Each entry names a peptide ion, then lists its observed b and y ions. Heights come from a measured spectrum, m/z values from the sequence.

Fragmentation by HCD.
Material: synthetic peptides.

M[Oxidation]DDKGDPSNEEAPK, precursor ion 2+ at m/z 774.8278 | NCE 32
147.113 / 9 (y1+)
244.166 / 100 (y2+)
263.070 / 16 (b2+)
315.203 / 25 (y3+)
378.097 / 17 (b3+)
444.245 / 11 (y4+)
488.687 / 3 (b9++)
506.192 / 5 (b4+)
553.209 / 10 (b10++)
563.213 / 4 (b5+)
573.288 / 4 (y5+)
586.283 / 12 (y11++)
617.730 / 4 (b11++)
643.797 / 24 (y12++)
653.249 / 2 (b12++)
678.240 / 48 (b6+)
687.331 / 3 (y6+)
701.310 / 5 (y13++)
774.363 / 8 (y7+)
862.325 / 3 (b8+)
871.416 / 82 (y8+)
976.368 / 3 (b9+)
986.443 / 8 (y9+)
1043.464 / 38 (y10+)
1105.410 / 4 (b10+)
1171.559 / 5 (y11+)
1234.453 / 5 (b11+)
1286.586 / 3 (y12+)
1305.490 / 15 (b12+)
1401.613 / 1 (y13+)

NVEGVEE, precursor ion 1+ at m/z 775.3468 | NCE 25
214.119 / 17 (b2+)
277.103 / 14 (y2+)
343.161 / 22 (b3+)
400.183 / 48 (b4+)
433.193 / 16 (y4+)
499.251 / 100 (b5+)
562.235 / 50 (y5+)
628.294 / 46 (b6+)

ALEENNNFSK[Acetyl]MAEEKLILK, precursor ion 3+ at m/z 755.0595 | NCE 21
147.113 / 2 (y1+)
185.128 / 28 (b2+)
314.171 / 9 (b3+)
443.214 / 4 (b4+)
537.815 / 1 (y9++)
666.384 / 6 (y11++)
739.918 / 6 (y12++)
796.939 / 11 (y13++)
853.961 / 16 (y14++)
910.982 / 37 (y15++)
945.949 / 1 (b16++)
975.504 / 57 (y16++)
1040.025 / 100 (y17++)
1096.567 / 1 (y18++)

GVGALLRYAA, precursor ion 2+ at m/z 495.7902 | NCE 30
157.097 / 27 (b2+)
161.092 / 5 (y2+)
214.119 / 26 (b3+)
285.156 / 12 (b4+)
324.155 / 2 (y3+)
334.216 / 1 (b7++)
353.716 / 5 (y6++)
398.240 / 3 (b5+)
480.257 / 16 (y4+)
593.341 / 44 (y5+)
667.425 / 6 (b7+)
706.425 / 43 (y6+)
777.462 / 12 (y7+)
830.488 / 5 (b8+)
834.483 / 100 (y8+)
901.525 / 2 (b9+)

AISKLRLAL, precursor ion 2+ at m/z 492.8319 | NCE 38
132.102 / 10 (y1+)
185.128 / 12 (b2+)
203.139 / 2 (y2+)
335.224 / 2 (b6++)
357.255 / 2 (y6++)
391.766 / 2 (b7++)
400.771 / 7 (y7++)
457.313 / 3 (y8++)
472.324 / 11 (y4+)
585.408 / 29 (y5+)
669.441 / 8 (b6+)
713.503 / 15 (y6+)
782.525 / 5 (b7+)
800.535 / 100 (y7+)
913.619 / 3 (y8+)

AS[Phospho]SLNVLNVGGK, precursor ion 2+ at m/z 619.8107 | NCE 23
147.113 / 4 (y1+)
204.134 / 6 (y2+)
239.043 / 7 (b2+)
261.156 / 32 (y3+)
326.075 / 2 (b3+)
360.224 / 12 (y4+)
439.159 / 6 (b4+)
457.277 / 3 (y9++)
474.267 / 36 (y5+)
500.793 / 2 (y10++)
553.202 / 6 (b5+)
587.351 / 100 (y6+)
652.270 / 9 (b6+)
686.420 / 34 (y7+)
800.462 / 61 (y8+)
913.547 / 12 (y9+)
978.466 / 5 (b9+)
1000.579 / 10 (y10+)

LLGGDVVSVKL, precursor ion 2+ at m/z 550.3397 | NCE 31
132.102 / 2 (y1+)
227.175 / 23 (b2+)
260.197 / 16 (y2+)
284.197 / 2 (b3+)
359.265 / 4 (y3+)
446.297 / 14 (y4+)
456.245 / 2 (b5+)
493.798 / 3 (y10++)
545.366 / 7 (y5+)
644.434 / 6 (y6+)
759.461 / 4 (y7+)
816.483 / 5 (y8+)
873.504 / 100 (y9+)
986.588 / 24 (y10+)

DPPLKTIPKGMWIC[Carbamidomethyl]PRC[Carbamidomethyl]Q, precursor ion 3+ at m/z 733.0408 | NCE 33
104.051 / 2 (Imm-M)
147.076 / 37 (y1+)
213.087 / 35 (b2+)
280.634 / 1 (y4++)
307.107 / 6 (y2+)
310.140 / 22 (b3+)
360.649 / 6 (y5++)
423.224 / 6 (b4+)
463.208 / 4 (y3+)
510.231 / 2 (y7++)
524.313 / 1 (b10++)
551.319 / 2 (b5+)
560.261 / 74 (y4+)
575.751 / 1 (y8++)
652.366 / 9 (b6+)
668.310 / 4 (y10++)
716.836 / 43 (y11++)
720.292 / 100 (y5+)
765.451 / 6 (b7+)
773.378 / 6 (y12++)
823.902 / 10 (y13++)
833.376 / 69 (y6+)
887.949 / 20 (y14++)
944.491 / 10 (y15++)
993.018 / 22 (y16++)
1019.455 / 37 (y7+)
1150.495 / 7 (y8+)
1207.517 / 23 (y9+)
1335.612 / 2 (y10+)
1432.665 / 9 (y11+)